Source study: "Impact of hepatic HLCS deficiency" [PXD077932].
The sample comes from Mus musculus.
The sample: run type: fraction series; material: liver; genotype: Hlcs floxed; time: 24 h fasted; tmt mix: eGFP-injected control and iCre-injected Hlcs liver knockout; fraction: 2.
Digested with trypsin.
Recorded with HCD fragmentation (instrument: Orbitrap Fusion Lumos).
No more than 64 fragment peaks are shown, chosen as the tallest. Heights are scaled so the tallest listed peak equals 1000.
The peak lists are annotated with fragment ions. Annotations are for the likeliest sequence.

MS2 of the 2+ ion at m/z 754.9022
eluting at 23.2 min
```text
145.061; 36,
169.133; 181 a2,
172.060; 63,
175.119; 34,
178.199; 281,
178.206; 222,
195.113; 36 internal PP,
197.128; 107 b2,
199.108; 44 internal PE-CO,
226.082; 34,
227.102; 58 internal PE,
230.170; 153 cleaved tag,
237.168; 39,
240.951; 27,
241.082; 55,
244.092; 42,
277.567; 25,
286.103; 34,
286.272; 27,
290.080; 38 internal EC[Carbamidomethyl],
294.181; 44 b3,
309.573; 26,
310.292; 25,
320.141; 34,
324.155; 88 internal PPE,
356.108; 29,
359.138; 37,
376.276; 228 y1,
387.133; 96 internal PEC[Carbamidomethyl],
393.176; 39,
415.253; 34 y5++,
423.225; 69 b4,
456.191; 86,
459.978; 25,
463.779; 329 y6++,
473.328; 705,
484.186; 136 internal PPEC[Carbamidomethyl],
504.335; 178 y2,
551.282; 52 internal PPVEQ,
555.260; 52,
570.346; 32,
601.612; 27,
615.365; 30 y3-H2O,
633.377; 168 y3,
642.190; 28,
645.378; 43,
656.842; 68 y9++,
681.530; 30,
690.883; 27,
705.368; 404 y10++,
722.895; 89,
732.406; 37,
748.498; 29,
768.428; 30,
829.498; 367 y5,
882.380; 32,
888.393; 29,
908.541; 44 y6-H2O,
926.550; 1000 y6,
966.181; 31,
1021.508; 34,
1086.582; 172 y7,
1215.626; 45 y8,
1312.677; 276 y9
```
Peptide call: VPPEC[Carbamidomethyl]PPVEQK[TMT6plex]
Assignment confidence: high
Mods: carbamidomethylation on C5 and a TMT 6/10/11-plex tag on K11
Elemental formula: C64[13C]4H110N15[15N]O20S
Precursor mass error: -0.6 ppm
Matched intensity: 64%
Backbone bonds with an ion: 9 of 10
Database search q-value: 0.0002
Precursor neutral mass: 1507.790 Da
Order taken from the database: P7-V8